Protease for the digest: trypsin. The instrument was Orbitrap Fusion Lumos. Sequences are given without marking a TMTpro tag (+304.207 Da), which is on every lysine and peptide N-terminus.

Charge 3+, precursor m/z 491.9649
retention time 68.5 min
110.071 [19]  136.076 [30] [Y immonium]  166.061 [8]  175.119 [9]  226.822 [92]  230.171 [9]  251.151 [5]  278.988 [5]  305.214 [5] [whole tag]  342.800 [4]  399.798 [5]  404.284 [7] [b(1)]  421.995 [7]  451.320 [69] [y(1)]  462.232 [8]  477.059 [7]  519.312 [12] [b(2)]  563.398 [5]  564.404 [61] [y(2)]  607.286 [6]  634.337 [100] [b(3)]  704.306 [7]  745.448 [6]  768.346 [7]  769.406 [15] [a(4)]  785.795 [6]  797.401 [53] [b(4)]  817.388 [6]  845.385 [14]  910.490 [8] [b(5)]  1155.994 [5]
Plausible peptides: {"VDDYLLK": "more likely than not", "VDDYIIK": "less likely"}